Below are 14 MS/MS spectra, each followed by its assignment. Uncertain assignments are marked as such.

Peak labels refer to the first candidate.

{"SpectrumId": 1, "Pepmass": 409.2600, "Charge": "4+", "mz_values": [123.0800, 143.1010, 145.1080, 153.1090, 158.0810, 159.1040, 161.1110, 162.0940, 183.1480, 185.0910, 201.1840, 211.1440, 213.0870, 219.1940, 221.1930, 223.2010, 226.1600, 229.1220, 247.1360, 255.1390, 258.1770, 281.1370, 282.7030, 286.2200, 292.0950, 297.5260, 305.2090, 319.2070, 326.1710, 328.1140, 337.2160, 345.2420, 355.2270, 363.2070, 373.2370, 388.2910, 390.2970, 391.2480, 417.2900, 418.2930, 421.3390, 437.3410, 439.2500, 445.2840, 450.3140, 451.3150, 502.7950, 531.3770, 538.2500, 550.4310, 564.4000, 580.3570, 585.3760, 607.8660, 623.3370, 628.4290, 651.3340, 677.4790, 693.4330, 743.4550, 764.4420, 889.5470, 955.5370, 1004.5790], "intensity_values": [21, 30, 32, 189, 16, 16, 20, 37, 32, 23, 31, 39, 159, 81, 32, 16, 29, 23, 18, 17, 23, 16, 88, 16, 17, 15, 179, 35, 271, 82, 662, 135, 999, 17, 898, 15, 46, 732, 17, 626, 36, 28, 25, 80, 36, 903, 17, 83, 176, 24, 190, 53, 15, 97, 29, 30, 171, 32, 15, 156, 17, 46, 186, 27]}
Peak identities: 451.32 y1+ +K(itraq8); 226.16 y1++; 564.40 y2+ +L; 282.70 y2++; 677.48 y3+ +L; 889.55 y5+ +PD; 445.28 y5++; 1004.58 y6+ +D; 502.80 y6++; 607.87 y8++ +PL; 418.29 b1+ +(itraq8)-L; 628.43 b3+ +PL; 743.46 b4+ +D; 955.54 b6+ +PD; 390.30 a1+; 326.17 internal-PLD; 328.11 internal-DPD; 439.25 internal-PDLL; 538.25 internal-PLDPD; 651.33 internal-PLDPDL; 305.21 whole tag
First choice: (itraq8)-LPLDPDLLK(itraq8) at M+2
Confidence: secure
Could also be: none

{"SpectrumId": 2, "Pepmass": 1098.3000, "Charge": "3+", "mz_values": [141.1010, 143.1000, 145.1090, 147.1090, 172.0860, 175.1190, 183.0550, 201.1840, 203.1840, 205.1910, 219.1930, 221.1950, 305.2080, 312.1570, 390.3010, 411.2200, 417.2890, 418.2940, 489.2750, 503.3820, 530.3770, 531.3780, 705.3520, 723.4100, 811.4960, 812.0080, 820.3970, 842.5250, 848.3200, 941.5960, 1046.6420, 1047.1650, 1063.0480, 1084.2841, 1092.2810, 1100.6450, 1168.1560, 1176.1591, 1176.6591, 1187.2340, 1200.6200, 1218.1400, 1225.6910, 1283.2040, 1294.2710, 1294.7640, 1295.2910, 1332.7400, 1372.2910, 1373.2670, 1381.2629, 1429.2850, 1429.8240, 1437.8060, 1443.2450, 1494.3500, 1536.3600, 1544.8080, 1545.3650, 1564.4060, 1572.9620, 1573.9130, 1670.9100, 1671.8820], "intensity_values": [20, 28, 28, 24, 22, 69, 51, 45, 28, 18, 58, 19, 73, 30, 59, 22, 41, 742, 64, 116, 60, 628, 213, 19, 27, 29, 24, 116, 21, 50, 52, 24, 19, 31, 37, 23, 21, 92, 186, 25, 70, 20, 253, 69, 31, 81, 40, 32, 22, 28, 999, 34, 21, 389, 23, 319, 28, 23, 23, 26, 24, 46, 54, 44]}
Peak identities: 175.12 y1+ +R; 489.28 y4+ +SQV; 705.35 y6+ +SE; 1200.62 y11+; 1670.91 y15+; 1176.16 y22++; 1225.69 y23++ +V; 1283.20 y24++ +D; 1332.74 y25++ +V; 1381.26 y26++ +P; 1437.81 y27++ +L; 418.29 b1+ +(itraq8)-L; 531.38 b2+ +L; 842.53 b5+ +PVD; 941.60 b6+ +V; 811.50 b13++; 1046.64 b17++; 1187.23 b20++ +PAL; 1294.27 b22++ +VD; 1429.29 y27-NH3++; 390.30 a1+; 503.38 a2+; 312.16 internal-PVD; 411.22 internal-PVDV; 1176.66 y22++ isotope; 1294.76 b22++ isotope
First choice: (itraq8)-LLPVDVPVSAVARPFLIPALVDSESQVR at M+1
Confidence: probable
Could also be: none

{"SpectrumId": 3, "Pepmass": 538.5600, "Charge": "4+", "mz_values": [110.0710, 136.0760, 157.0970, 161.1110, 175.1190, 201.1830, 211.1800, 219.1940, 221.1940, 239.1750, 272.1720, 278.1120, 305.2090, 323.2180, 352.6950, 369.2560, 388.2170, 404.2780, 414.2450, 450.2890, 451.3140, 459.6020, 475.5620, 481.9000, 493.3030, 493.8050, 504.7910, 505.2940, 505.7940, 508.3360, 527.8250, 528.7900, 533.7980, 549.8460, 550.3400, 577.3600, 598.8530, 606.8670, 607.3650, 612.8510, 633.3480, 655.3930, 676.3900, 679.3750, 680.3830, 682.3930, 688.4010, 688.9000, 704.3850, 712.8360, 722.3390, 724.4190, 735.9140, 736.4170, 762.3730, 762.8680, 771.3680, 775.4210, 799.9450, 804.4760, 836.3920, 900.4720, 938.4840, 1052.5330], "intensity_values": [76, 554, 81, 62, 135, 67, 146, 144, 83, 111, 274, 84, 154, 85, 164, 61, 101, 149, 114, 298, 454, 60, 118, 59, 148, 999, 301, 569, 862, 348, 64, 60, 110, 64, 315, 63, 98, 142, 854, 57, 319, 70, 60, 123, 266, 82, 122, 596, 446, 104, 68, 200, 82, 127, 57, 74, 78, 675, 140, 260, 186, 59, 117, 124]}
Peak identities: 175.12 y1+ +R; 414.25 y4+ +PAA; 527.83 y7++ +K(itraq8)AH; 577.36 y8++ +V; 704.39 b4+; 799.95 b9++; 676.39 a4+; 533.80 p-NH3++++; 110.07 Imm-H; 136.08 Imm-Y
First choice: (itraq8)-GNLDEYVK(itraq8)AHPAAR at M+2
Confidence: uncertain
Could also be: none

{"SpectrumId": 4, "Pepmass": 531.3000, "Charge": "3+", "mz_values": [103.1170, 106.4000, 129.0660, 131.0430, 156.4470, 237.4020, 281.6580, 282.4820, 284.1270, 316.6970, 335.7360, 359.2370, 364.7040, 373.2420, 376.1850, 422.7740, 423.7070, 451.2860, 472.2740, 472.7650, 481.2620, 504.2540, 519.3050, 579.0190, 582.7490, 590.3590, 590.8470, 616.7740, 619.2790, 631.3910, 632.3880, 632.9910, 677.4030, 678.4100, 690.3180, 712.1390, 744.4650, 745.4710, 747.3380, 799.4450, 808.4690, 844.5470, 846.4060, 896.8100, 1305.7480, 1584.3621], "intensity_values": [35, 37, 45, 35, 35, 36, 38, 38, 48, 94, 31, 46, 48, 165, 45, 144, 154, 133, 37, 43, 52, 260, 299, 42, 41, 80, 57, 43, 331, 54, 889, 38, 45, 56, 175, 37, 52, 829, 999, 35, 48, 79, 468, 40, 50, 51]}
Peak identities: 504.25 y5+; 619.28 y6+ +D; 690.32 y7+ +A; 747.34 y8+ +G; 846.41 y9+ +V; 423.71 y9++; 519.31 b2+ +(itraq8)-VD; 632.39 b3+ +L; 745.47 b4+ +I; 844.55 b5+ +V; 129.07 internal-GA
First choice: (itraq8)-VDLIVGADGANSR at M+1
Confidence: secure
Could also be: none

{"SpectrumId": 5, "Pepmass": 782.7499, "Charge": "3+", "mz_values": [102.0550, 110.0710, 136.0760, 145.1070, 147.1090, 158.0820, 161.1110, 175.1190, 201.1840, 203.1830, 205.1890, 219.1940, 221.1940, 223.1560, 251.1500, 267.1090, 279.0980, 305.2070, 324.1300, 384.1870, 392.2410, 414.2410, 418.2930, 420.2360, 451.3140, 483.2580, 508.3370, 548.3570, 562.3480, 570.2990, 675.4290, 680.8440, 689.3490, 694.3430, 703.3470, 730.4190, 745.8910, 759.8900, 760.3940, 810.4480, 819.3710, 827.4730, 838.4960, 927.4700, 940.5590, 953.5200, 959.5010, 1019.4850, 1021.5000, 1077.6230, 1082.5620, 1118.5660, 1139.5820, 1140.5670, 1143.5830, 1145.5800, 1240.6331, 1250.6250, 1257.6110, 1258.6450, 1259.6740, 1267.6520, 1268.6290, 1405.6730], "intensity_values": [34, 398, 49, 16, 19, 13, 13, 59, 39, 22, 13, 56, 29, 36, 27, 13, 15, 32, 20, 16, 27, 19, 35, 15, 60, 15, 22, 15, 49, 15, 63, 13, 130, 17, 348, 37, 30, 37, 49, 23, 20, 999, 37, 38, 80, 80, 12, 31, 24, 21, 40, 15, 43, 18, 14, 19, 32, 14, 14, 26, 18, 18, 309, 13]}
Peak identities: 175.12 y1+ +R; 730.42 y8+; 827.47 y9+ +P; 414.24 y9++; 940.56 y10+ +I; 1077.62 y11+ +H; 392.24 b1+ +(itraq8)-S; 562.35 b3+ +GL; 675.43 b4+ +L; 838.50 b5+ +Y; 953.52 b6+ +D; 1082.56 b7+ +E; 1139.58 b8+ +G; 1268.63 b9+ +E; 1405.67 b10+ +H; 703.35 b10++; 759.89 b11++ +I; 810.45 y9-NH3+; 1250.63 b9-H2O+; 694.34 b10-H2O++; 1240.63 a9+; 223.16 internal-HI-CO; 251.15 internal-HI; 267.11 internal-EH; 279.10 internal-YD; 324.13 internal-GEH; 384.19 internal-PGSAA; 483.26 internal-PGSAAV; 102.06 Imm-E; 110.07 Imm-H; 136.08 Imm-Y; 760.39 b11++ isotope
First choice: (itraq8)-SGLLYDEGEHIPGSAAVVAR at M+1
Confidence: secure
Could also be: none

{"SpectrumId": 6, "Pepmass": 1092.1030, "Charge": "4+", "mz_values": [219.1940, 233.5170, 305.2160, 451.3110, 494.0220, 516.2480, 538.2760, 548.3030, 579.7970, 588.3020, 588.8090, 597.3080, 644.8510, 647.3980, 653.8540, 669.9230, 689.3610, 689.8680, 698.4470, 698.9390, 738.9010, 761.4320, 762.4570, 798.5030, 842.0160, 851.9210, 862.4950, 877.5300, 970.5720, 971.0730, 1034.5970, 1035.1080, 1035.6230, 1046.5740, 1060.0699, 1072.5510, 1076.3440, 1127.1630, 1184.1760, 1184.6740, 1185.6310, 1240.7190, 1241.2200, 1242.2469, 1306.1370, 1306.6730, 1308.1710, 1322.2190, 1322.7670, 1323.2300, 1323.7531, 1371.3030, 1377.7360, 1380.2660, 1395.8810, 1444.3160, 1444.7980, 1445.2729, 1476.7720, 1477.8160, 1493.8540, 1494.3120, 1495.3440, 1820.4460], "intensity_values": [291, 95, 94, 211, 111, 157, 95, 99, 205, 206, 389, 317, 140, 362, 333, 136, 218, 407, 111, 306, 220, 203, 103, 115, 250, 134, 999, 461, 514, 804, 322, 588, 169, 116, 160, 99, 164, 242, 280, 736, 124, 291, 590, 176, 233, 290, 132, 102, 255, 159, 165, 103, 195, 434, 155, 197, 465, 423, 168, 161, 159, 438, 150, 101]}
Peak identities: 451.31 y1+ +K(itraq8); 669.92 y7++; 1395.88 y8+ +G; 698.45 y8++; 798.50 y10++ +SI; 842.02 y11++ +S; 877.53 y12++ +A; 970.57 y13++ +W; 1034.60 y14++ +Q; 1184.18 y17++ +DAL; 1240.72 y18++ +I; 647.40 b4+; 761.43 b5+ +N; 862.50 b6+ +T; 1046.57 b8+ +PS; 1306.67 b10+ +M(ox)L; 1377.74 b11+ +A; 516.25 internal-PSM(ox)LA; 971.07 y13++ isotope; 1184.67 y17++ isotope; 1241.22 y18++ isotope
First choice: (itraq8)-GATINTPSM(ox)LAVEDYIDALQWASSIGGVEGLK(itraq8)K(itraq8) at M+2
Confidence: probable
Could also be: none

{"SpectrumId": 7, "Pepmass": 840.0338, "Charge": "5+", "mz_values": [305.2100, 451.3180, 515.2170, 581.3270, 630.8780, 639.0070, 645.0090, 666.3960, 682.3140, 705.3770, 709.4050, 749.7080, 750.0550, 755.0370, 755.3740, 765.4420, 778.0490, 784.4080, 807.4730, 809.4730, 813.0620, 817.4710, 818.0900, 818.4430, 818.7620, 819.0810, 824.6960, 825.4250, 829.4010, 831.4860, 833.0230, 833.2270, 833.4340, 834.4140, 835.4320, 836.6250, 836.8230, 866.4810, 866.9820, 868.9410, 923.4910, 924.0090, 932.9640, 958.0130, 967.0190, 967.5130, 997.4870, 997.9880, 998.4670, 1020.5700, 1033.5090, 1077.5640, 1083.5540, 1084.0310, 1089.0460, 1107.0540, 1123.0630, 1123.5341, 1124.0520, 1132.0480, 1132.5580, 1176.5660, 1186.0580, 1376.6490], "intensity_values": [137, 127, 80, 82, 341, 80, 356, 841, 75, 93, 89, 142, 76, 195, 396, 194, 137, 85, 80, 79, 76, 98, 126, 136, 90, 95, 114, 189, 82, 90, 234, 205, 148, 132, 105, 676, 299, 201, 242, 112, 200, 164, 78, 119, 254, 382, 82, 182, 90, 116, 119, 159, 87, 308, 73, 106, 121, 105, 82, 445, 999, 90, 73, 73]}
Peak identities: 682.31 y6+; 1376.65 y12+; 932.96 y16++; 997.49 y17++ +E; 1132.05 y20++ +PTA; 755.04 y20+++; 630.88 b6++; 666.40 b7++ +A; 765.44 b9++ +PT; 866.48 b11++ +SD; 923.49 b12++ +N; 967.02 b13++ +S; 1123.06 y20-H2O++; 1123.53 y20-NH3++; 958.01 b13-H2O++; 305.21 whole tag; 755.37 y20+++ isotope; 866.98 b11++ isotope; 967.51 b13++ isotope; 997.99 y17++ isotope; 1132.56 y20++ isotope
First choice: (itraq8)-K(itraq8)GYGFVAPTSDNSPTAEEIFVHQTSIQSEGAYR at M+1
Confidence: favoured
Could also be: none

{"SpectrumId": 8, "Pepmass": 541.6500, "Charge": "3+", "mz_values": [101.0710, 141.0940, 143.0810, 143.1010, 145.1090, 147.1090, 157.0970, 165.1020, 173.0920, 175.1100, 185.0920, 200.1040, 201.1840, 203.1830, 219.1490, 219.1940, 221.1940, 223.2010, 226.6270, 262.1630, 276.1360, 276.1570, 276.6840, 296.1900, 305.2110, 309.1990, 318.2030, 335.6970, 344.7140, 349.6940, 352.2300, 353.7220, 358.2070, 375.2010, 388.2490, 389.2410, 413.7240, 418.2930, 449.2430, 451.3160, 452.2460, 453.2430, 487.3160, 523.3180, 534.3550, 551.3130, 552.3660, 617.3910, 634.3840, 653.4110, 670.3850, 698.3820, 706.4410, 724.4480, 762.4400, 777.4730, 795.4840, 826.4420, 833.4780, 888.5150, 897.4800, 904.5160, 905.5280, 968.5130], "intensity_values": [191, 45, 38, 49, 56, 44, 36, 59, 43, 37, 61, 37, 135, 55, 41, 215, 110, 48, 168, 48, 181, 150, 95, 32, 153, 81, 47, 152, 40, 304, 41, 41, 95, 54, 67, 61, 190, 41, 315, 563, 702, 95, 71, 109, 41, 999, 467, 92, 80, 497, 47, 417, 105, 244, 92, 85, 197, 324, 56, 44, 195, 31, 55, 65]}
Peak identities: 451.32 y1+ +K(itraq8); 552.37 y2+ +T; 276.68 y2++; 653.41 y3+ +T; 724.45 y4+ +A; 795.48 y5+ +A; 452.25 b1+ +(itraq8)-M(ox); 551.31 b2+ +V; 698.38 b3+ +F; 826.44 b4+ +Q; 897.48 b5+ +A; 968.51 b6+ +A; 534.36 y2-H2O+; 318.20 y3-H2O++; 706.44 y4-H2O+; 353.72 y4-H2O++; 777.47 y5-H2O+; 389.24 y5-H2O++; 905.53 y6-H2O+; 487.32 b2-CH4SO+; 634.38 b3-CH4SO+; 762.44 b4-CH4SO+; 833.48 b5-CH4SO+; 904.52 b6-CH4SO+; 523.32 a2+; 670.39 a3+; 143.08 internal-AA; 173.09 internal-AT; 200.10 internal-QA; 375.20 internal-VFQ; 101.07 Imm-Q; 305.21 whole tag
First choice: (itraq8)-M(ox)VFQAATTK(itraq8) at M+2
Confidence: secure
Could also be: none

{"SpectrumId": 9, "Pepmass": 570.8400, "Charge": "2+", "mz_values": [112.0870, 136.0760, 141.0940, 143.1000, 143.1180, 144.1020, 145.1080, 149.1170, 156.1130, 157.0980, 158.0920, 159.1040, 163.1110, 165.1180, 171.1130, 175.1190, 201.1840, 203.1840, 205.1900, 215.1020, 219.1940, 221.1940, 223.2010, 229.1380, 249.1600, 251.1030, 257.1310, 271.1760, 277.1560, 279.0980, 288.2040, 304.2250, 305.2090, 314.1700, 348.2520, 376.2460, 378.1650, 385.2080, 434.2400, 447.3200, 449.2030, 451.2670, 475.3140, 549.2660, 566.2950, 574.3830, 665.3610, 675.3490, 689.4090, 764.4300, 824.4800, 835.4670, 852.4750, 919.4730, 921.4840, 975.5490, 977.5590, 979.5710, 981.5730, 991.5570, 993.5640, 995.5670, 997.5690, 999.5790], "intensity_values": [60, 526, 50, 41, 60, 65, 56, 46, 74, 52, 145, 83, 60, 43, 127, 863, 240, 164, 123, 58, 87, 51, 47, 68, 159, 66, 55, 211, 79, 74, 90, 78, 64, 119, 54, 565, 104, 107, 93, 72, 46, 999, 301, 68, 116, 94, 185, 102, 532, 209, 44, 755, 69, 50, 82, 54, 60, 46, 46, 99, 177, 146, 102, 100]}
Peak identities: 175.12 y1+ +R; 288.20 y2+ +I; 451.27 y3+ +Y; 566.30 y4+ +D; 665.36 y5+ +V; 764.43 y6+ +V; 376.25 b1+ +(itraq8)-A; 475.31 b2+ +V; 574.38 b3+ +V; 689.41 b4+ +D; 852.48 b5+ +Y; 158.09 y1-NH3+; 271.18 y2-NH3+; 434.24 y3-NH3+; 549.27 y4-NH3+; 348.25 a1+; 447.32 a2+; 824.48 a5+; 215.10 internal-VD; 249.16 internal-YI-CO; 251.10 internal-DY-CO; 277.16 internal-YI; 279.10 internal-DY; 314.17 internal-VVD; 378.17 internal-VDY; 112.09 Imm-R-NH3; 136.08 Imm-Y
First choice: (itraq8)-AVVDYIR at M+1
Confidence: secure
Could also be: none

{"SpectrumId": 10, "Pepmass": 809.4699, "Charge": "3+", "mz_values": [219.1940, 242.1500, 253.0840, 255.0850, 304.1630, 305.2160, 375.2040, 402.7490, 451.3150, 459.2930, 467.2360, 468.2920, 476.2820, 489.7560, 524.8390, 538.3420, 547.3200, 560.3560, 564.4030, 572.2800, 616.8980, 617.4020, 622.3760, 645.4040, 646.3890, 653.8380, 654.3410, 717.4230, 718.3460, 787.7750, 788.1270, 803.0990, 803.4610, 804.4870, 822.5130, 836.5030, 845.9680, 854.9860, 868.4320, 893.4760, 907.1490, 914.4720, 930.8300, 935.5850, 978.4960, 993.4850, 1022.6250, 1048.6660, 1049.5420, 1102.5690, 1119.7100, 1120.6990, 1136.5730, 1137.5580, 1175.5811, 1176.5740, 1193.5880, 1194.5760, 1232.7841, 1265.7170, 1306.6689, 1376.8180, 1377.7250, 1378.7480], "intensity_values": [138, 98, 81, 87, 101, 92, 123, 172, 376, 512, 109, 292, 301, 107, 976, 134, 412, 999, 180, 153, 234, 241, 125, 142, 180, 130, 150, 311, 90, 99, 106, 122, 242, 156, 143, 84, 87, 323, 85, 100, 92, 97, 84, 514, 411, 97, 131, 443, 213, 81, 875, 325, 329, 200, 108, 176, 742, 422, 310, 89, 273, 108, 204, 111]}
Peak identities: 476.28 y4+; 547.32 y5+ +A; 646.39 y6+ +V; 717.42 y7+ +A; 978.50 y9+ +NM(ox); 489.76 y9++; 1049.54 y10+ +A; 1136.57 y11+ +S; 1193.59 y12+ +G; 1306.67 y13+ +I; 653.84 y13++; 1377.73 y14+ +A; 845.97 y17++ +SLI; 622.38 b3+ +(itraq8)-FGL; 822.51 b5+ +LS; 935.59 b6+ +L; 1048.67 b7+ +I; 1119.71 b8+ +A; 1232.78 b9+ +I; 1376.82 b11+ +GS; 1175.58 y12-H2O+; 1176.57 y12-NH3+; 804.49 b5-H2O+; 803.46 p-NH3+++; 242.15 internal-AIG; 654.34 y13++ isotope
First choice: (itraq8)-FGLLSLIAIGSANM(ox)AVASTIR at M+1
Confidence: secure
Could also be: none

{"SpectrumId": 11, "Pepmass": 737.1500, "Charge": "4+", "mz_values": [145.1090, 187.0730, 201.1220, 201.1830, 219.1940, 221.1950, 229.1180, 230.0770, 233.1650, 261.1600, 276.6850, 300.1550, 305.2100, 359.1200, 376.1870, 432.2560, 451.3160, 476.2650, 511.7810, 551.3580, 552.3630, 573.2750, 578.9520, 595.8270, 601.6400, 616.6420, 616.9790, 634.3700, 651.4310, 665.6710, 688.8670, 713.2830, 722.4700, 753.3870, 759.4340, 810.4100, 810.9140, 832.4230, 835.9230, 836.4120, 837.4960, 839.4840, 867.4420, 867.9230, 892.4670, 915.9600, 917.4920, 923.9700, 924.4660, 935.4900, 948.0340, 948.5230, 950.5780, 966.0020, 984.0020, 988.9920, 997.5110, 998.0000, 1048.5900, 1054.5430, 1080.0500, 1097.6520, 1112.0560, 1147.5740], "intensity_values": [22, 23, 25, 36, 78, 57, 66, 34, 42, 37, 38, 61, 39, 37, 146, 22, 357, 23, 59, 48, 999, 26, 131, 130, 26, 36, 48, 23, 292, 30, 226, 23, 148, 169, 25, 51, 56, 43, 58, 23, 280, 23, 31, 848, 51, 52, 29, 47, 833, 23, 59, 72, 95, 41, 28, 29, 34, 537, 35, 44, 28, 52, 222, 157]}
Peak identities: 451.32 y1+ +K(itraq8); 552.36 y2+ +T; 276.69 y2++; 651.43 y3+ +V; 722.47 y4+ +A; 837.50 y5+ +D; 950.58 y6+ +L; 1097.65 y7+ +F; 476.27 b5++; 511.78 b6++ +A; 595.83 b8++ +PA; 688.87 b9++ +W; 753.39 b10++ +E; 810.41 b11++ +N; 867.92 b12++ +D; 924.47 b13++ +L; 998.00 b14++ +F; 1054.54 b15++ +L; 1112.06 b16++ +D; 1147.57 b17++ +A; 915.96 b13-NH3++; 988.99 b14-H2O++; 187.07 internal-DA; 201.12 internal-VT; 229.12 internal-DL; 230.08 internal-ND; 233.17 internal-LF-CO; 261.16 internal-LF; 300.16 internal-LDA; 359.12 internal-END; 376.19 internal-DLF; 713.28 internal-PAWEND; 305.21 whole tag; 810.91 b11++ isotope
First choice: (itraq8)-TM(ox)IERAPAWENDLFLDAVTK(itraq8) at M+1
Confidence: secure
Could also be: none

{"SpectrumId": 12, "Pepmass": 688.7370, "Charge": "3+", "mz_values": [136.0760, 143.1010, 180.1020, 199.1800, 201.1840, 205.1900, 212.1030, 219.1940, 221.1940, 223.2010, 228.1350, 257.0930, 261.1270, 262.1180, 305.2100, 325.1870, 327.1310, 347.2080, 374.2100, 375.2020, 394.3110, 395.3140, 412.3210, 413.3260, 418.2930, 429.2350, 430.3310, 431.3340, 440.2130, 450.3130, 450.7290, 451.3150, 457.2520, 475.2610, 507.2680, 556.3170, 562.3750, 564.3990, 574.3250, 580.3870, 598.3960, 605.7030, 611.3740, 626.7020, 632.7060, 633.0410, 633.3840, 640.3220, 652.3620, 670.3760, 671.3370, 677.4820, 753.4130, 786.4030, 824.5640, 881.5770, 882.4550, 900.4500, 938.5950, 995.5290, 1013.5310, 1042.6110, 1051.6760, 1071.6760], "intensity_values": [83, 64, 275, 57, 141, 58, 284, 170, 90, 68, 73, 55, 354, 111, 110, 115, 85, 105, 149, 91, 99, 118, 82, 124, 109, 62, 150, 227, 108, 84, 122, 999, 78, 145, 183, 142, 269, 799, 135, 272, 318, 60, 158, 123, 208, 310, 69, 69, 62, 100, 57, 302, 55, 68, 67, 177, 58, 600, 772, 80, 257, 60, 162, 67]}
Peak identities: 451.32 y1+ +K(itraq8); 564.40 y2+ +I; 677.48 y3+ +L; 824.56 y4+ +F; 881.58 y5+ +G; 938.60 y6+ +G; 1051.68 y7+ +I; 261.13 b2+ +LM(ox); 374.21 b3+ +I; 475.26 b4+ +T; 574.33 b5+ +V; 786.40 b7+ +DP; 900.45 b8+ +N; 1013.53 b9+ +L; 457.25 b4-H2O+; 556.32 b5-H2O+; 671.34 b6-H2O+; 995.53 b9-H2O+; 212.10 internal-PN; 228.14 internal-NL; 262.12 internal-GGF; 325.19 internal-PNL; 327.13 internal-DPN; 375.20 internal-IGGF; 429.24 internal-ITVD; 440.21 internal-DPNL; 305.21 whole tag
First choice: LM(ox)ITVDPNLIGGFLIK(itraq8)
Confidence: secure
Could also be: none

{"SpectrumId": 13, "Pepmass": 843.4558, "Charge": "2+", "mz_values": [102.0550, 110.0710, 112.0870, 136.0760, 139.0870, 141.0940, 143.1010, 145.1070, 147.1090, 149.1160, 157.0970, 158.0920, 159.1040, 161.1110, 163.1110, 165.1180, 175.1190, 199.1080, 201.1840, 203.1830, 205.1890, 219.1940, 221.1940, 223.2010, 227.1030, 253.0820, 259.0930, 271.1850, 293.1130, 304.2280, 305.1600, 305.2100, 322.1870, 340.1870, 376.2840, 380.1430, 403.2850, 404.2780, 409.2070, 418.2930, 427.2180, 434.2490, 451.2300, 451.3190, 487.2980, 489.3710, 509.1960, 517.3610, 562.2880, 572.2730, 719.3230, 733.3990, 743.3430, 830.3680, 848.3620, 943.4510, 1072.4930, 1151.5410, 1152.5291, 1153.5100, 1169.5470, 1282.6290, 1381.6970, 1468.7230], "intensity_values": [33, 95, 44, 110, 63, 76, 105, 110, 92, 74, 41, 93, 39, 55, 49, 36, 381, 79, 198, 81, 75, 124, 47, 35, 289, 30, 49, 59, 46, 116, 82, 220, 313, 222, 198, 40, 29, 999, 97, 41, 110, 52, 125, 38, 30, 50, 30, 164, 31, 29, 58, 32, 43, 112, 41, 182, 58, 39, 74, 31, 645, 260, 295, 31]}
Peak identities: 175.12 y1+ +R; 322.19 y2+ +F; 451.23 y3+ +Q(deam); 830.37 y6+ +SYE; 943.45 y7+ +L; 1072.49 y8+ +E; 1169.55 y9+ +P; 1282.63 y10+ +I; 404.28 b1+ +(itraq8)-V; 517.36 b2+ +I; 158.09 y1-NH3+; 305.16 y2-NH3+; 1151.54 y9-H2O+; 1152.53 y9-NH3+; 376.28 a1+; 489.37 a2+; 199.11 internal-PE-CO; 227.10 internal-PE; 259.09 internal-EQ(deam); 293.11 internal-YE; 340.19 internal-IPE; 380.14 internal-SYE; 427.22 internal-PELS; 719.32 internal-PELSYE; 102.06 Imm-E; 112.09 Imm-R-NH3; 136.08 Imm-Y; 305.21 whole tag
First choice: (itraq8)-VIPELSYEQ(deam)FR
Confidence: secure
Could also be: none

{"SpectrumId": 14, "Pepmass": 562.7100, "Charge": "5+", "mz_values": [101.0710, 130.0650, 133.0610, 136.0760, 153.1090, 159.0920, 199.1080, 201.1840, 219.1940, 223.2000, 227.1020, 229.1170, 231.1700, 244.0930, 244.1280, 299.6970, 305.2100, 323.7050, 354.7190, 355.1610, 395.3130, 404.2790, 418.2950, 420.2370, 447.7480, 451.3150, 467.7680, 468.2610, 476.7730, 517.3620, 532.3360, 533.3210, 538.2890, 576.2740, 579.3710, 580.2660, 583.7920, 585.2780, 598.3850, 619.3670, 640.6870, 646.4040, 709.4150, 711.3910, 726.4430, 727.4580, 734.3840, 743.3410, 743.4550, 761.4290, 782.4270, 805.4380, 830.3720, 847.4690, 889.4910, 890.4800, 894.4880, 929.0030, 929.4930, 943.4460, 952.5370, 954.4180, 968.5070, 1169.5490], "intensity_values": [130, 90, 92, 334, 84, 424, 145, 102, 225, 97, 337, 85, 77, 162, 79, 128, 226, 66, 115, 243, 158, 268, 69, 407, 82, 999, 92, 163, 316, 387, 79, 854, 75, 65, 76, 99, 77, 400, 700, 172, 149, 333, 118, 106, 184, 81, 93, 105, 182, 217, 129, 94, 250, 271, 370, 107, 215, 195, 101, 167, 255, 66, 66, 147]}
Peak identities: 451.32 y1+ +K(itraq8); 598.39 y2+ +F; 299.70 y2++; 726.44 y3+ +Q; 952.54 y5+ +PE; 476.77 y5++; 640.69 y10+++; 420.24 b1+ +(itraq8)-D; 533.32 b2+ +L; 646.40 b3+ +L; 761.43 b4+ +D; 889.49 b5+ +Q; 847.47 b9++; 929.00 b10++ +Y; 709.42 y3-NH3+; 467.77 y5-H2O++; 468.26 y5-NH3++; 199.11 internal-PE-CO; 227.10 internal-PE; 229.12 internal-LD; 244.09 internal-DQ; 355.16 internal-PEQ; 619.37 internal-AK(itraq8)D; 711.39 internal-K(itraq8)DY; 782.43 internal-AK(itraq8)DY; 101.07 Imm-Q; 136.08 Imm-Y; 159.09 Imm-W; 305.21 whole tag
First choice: (itraq8)-DLLDQWAK(itraq8)DYPEQFK(itraq8) at M+1
Confidence: secure
Could also be: none

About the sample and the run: The sample comes from Phaeodactylum tricornutum. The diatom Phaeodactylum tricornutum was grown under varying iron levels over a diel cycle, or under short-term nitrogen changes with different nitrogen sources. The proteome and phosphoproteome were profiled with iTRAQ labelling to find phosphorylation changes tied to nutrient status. Digestion of the proteins employed trypsin. Mass spectrometer used: LTQ Orbitrap Velos.